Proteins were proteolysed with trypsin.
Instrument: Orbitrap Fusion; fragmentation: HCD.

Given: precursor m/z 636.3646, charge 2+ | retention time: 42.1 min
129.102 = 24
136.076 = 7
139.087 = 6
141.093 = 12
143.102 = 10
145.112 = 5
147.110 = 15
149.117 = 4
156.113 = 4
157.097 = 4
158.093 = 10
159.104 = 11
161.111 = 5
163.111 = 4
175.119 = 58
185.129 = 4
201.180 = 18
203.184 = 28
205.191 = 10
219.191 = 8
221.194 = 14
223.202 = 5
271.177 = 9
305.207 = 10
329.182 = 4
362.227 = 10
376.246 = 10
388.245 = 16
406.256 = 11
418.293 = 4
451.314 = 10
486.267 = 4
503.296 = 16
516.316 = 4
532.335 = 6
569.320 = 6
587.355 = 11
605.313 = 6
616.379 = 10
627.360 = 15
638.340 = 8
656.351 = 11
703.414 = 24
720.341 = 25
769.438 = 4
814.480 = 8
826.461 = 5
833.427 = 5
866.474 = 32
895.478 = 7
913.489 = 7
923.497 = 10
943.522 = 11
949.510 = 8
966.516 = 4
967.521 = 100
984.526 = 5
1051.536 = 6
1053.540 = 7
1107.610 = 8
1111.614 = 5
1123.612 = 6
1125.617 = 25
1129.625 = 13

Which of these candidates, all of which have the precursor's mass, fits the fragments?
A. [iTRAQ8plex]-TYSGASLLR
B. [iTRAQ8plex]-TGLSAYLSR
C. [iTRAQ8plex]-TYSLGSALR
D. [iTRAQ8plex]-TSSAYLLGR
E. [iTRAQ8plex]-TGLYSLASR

It is C, [iTRAQ8plex]-TYSLGSALR. Number of matched b and y ions: 8 for A, 3 for B, 12 for C, 3 for D and 4 for E.

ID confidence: very high
Peaks accounted for: Y immonium (136.076) | y1-NH3 (158.093) | y1 (175.119) | y2-NH3 (271.177) | int. LGSA (329.182) | b1 (406.256) | y5-NH3 (486.267) | y5 (503.296) | b2 (569.320) | y6 (616.379) | precursor-H2O^2 (627.360) | b3-H2O (638.340) | b3 (656.351) | y7 (703.414) | b4 (769.438) | b5 (826.461) | y8 (866.474) | b6-H2O (895.478) | b6 (913.489) | b7-H2O (966.516) | b7 (984.526)